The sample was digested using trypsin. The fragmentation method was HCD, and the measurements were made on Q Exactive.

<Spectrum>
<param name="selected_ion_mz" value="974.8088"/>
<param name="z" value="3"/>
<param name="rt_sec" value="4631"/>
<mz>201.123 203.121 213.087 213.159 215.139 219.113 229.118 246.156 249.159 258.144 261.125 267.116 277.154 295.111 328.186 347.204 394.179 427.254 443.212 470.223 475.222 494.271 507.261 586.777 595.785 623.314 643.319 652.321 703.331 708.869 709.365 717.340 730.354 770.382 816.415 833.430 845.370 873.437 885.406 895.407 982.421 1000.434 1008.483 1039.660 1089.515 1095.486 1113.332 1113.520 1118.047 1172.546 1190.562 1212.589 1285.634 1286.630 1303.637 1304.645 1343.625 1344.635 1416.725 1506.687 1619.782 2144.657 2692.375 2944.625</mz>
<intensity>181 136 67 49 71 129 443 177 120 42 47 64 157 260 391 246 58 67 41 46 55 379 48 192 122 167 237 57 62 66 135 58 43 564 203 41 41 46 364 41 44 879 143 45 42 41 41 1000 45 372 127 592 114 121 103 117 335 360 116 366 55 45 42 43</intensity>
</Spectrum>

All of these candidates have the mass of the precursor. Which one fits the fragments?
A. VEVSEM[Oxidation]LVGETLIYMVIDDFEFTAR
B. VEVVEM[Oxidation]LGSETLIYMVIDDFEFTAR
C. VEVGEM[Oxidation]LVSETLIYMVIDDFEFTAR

VEVVEM[Oxidation]LGSETLIYMVIDDFEFTAR, listed as B.

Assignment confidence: near certain
Fragment assignments: 246.156 = y(2) | 347.204 = y(3) | 494.271 = y(4) | 623.314 = y(5) | 770.382 = y(6) | 885.406 = y(7) | 443.212 = y(7)^2 | 1000.434 = y(8) | 1113.520 = y(9) | 1212.589 = y(10) | 1343.625 = y(11) | 1506.687 = y(12) | 1619.782 = y(13) | 229.118 = b(2) | 328.186 = b(3) | 427.254 = b(4) | 703.331 = b(6) | 816.415 = b(7) | 873.437 = b(8) | 1089.515 = b(10) | 1190.562 = b(11) | 1303.637 = b(12) | 1416.725 = b(13) | 982.421 = y(8)-18 | 1172.546 = b(11)-18 | 1285.634 = b(12)-18 | 201.123 = a(2) | 213.159 = int VI | 215.139 = int TL | 249.159 = int IY-28 | 258.144 = int LGS | 261.125 = int M[Oxidation]L | 267.116 = int YM-28 | 277.154 = int IY | 295.111 = int YM | 394.179 = int YMV | 475.222 = int VVEM[Oxidation] | 507.261 = int IYMV | 1286.630 = b(12)-18 13C | 1304.645 = b(12) 13C | 1344.635 = y(11) 13C